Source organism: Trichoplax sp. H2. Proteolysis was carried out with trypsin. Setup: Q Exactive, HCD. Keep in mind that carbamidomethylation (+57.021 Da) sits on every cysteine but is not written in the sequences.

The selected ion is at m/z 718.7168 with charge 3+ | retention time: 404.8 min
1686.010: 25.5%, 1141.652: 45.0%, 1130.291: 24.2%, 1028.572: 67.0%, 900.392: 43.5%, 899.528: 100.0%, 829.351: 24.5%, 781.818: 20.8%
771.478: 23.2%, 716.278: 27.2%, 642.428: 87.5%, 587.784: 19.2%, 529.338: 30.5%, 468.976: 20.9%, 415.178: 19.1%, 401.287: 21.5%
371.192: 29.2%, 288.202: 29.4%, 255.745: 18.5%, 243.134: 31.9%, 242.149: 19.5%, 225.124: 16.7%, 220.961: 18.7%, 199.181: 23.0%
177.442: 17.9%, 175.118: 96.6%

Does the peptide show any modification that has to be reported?
Nope.

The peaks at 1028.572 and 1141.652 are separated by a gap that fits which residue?
The gap amounts to 113.080; the matching residue is leucine or isoleucine (L/I) at residue mass 113.084.

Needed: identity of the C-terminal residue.
Arginine, symbol R.

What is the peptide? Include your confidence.
IQEDDDLAIIEQEIQILR
Chance of being right: 99%
Other candidates: none

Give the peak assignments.
175.118 y1
288.202 y2
401.287 y3
642.428 y5
899.528 y7
1028.572 y8
1141.652 y9
242.149 b2
371.192 b3
716.278 b6
829.351 b7
900.392 b8
225.124 b2-NH3
243.134 internal IE

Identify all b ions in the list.
b2, b3, b6, b7 and b8.